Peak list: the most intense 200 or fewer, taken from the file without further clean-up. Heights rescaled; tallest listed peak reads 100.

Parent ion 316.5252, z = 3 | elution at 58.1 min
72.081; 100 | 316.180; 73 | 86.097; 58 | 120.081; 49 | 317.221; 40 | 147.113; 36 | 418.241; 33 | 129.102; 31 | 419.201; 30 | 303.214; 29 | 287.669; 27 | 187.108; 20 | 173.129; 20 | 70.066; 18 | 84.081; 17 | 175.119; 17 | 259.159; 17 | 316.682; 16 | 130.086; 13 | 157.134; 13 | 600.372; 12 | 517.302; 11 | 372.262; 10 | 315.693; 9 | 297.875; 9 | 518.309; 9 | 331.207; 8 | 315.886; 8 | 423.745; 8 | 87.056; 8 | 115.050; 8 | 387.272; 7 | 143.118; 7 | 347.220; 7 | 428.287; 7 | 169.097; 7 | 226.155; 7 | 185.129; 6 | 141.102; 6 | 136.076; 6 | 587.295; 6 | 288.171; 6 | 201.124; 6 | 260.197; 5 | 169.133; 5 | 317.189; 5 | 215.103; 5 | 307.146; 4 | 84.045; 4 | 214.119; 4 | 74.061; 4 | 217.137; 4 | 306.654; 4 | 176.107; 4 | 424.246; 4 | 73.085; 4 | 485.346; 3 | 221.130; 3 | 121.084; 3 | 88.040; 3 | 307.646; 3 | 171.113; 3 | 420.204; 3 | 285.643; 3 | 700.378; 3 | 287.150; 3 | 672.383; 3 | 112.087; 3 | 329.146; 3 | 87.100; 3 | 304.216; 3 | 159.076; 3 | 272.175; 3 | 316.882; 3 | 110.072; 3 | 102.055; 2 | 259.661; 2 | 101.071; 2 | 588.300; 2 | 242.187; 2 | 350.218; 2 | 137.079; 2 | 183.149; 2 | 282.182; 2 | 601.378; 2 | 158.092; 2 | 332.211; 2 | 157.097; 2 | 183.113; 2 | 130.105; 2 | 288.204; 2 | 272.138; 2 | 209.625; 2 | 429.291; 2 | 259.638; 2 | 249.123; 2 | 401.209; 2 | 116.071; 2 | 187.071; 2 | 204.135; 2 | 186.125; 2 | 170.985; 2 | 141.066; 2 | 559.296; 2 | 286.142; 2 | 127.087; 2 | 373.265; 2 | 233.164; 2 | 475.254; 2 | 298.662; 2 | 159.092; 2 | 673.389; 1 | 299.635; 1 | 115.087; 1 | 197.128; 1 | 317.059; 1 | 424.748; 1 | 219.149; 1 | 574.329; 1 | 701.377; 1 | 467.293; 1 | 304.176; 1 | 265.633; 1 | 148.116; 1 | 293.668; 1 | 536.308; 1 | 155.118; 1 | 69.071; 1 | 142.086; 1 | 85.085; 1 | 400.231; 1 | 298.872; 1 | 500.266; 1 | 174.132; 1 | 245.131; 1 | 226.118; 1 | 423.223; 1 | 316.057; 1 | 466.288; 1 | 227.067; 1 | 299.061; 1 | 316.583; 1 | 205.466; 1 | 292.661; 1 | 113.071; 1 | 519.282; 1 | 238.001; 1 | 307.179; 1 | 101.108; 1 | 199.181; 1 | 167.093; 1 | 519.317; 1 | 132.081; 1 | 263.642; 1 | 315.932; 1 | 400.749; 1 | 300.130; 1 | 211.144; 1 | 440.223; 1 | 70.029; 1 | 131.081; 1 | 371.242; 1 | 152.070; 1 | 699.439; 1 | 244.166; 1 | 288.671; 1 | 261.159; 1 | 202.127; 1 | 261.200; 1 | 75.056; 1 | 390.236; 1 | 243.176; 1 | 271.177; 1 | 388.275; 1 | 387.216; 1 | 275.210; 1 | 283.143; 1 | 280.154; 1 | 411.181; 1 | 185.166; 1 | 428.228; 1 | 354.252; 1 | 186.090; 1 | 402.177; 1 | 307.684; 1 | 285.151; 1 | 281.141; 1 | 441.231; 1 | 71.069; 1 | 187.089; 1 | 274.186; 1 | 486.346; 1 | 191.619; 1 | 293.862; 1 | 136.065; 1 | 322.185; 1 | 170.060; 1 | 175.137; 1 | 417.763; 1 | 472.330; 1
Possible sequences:
- FTVDLPKK, probability 95%
Modified residues: none | Elemental formula: C45H74N10O12 | Calculated monoisotopic mass: 946.5488 Da | Mass error: +5.3 ppm | Matched intensity: 35% | Backbone bonds with an ion: 7 of 7 | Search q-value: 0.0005
Peak labels: 70.066 immonium P, 71.069 immonium P isotope, 72.081 immonium V, 73.085 immonium V isotope, 74.061 y1++, 84.081 immonium K-NH3, 85.085 immonium K-NH3 isotope, 86.097 immonium L/I, 87.100 immonium L/I isotope, 88.040 immonium D, 101.108 immonium K, 120.081 immonium F, 121.084 immonium F isotope, 129.102 y1-H2O, 130.086 y1-NH3, 130.105 y1-H2O isotope, 147.113 y1, 148.116 y1 isotope, 221.130 a2, 243.176 y4++, 249.123 b2, 275.210 y2, 350.218 y6++, 354.252 y3-H2O, 372.262 y3, 373.265 y3 isotope, 400.749 y7++, 485.346 y4, 486.346 y4 isotope, 600.372 y5, 601.378 y5 isotope, 699.439 y6

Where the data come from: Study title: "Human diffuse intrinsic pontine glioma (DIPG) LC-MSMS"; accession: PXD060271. Sample species: Homo sapiens. Protease: trypsin. The spectra come from Q Exactive HF, and fragmentation was by HCD.